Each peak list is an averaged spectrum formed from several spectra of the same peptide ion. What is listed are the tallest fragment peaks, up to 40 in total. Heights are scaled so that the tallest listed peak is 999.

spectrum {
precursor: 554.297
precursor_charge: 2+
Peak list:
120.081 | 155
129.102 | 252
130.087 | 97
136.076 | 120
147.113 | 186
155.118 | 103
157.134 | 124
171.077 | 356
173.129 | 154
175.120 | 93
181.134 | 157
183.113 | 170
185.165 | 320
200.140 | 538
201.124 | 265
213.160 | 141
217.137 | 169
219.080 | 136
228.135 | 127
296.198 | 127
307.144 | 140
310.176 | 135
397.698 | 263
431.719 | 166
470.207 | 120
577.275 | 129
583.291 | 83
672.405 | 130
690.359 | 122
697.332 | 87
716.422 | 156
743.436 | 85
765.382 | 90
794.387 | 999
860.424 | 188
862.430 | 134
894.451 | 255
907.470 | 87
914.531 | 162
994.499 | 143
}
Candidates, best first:
#1 ISIPNLYC[+57.0215]K (99%)
PTMs: carbamidomethylation on C8 | Molecular formula: C50H82N12O14S | Theoretical neutral mass: 1106.5794 Da | Intensity explained: 53% | Backbone bonds with an ion: 8 of 8 | Order not shown by the fragments: none
Ions assigned: {"147.113": "y(1)", "307.144": "y(2)", "470.207": "y(3)", "583.291": "y(4)", "697.332": "y(5)", "794.387": "y(6)", "397.698": "y(6)++", "907.470": "y(7)", "994.499": "y(8)", "201.124": "b(2)", "129.102": "y(1)-H2O", "130.087": "y(1)-NH3", "183.113": "b(2)-H2O", "296.198": "b(3)-H2O", "173.129": "a(2)", "200.140": "int NL-CO", "228.135": "int NL", "136.076": "Imm-Y"}

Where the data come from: The sample material stems from Escherichia coli. Peptide fragmentation: HCD.